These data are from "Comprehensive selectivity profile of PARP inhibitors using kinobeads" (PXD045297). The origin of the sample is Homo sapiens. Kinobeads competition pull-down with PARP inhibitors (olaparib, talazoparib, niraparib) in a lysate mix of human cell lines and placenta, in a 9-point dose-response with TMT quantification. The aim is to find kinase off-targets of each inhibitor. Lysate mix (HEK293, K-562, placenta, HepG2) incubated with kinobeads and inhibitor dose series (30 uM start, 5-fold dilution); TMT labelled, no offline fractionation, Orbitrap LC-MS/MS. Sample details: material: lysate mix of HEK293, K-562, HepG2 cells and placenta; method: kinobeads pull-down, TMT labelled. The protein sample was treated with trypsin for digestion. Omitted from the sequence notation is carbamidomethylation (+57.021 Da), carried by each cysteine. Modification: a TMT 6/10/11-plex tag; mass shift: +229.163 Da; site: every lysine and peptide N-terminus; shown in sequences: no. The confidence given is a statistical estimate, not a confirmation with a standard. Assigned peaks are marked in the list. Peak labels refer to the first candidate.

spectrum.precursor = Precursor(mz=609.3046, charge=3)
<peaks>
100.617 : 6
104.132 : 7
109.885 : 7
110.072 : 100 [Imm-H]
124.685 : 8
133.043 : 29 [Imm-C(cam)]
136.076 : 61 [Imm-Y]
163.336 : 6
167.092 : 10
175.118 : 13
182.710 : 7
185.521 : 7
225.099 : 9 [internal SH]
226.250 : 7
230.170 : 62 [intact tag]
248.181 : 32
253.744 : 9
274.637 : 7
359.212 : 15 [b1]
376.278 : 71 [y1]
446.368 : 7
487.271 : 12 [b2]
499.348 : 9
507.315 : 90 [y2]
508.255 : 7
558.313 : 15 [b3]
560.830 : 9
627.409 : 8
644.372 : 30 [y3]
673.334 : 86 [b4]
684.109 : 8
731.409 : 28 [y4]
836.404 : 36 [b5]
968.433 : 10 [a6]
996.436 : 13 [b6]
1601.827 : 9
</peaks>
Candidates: {"EQADYCVSHMK": "99%"}
Modified residues: only the fixed ones
Precursor mass error: +0.8 ppm
Explained intensity: 78%
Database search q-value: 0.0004
Species: Homo sapiens
Observed mass: 1824.892 Da